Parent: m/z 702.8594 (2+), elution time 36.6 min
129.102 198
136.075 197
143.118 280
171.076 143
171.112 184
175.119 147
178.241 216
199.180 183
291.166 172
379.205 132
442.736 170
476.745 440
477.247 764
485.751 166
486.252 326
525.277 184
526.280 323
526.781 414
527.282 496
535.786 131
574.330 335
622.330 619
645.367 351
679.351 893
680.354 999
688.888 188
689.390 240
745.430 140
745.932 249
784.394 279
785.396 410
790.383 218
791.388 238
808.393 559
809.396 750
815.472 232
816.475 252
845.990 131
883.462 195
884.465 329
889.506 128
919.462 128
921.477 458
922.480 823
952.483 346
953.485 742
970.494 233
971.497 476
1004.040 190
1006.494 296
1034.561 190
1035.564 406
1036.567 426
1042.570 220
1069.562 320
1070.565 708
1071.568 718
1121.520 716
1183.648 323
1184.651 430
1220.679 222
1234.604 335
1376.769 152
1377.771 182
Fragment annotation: y1 = 175.119, y7 = 919.462, y8 = 1006.494, y9 = 1121.520, y10 = 1234.604, b2 = 171.112, b5 = 486.252, a2 = 143.118
Proposed peptide: AVIN(deam)SQEWTLSR, likely, 80%
Measured neutral mass: 1403.704 Da

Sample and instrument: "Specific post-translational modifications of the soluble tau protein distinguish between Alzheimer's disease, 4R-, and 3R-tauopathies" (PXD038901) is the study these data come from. Organism: Homo sapiens. Conditions of this sample: material: post mortem brain cortex. Digestion: trypsin. These are HCD spectra acquired on Orbitrap Fusion Lumos.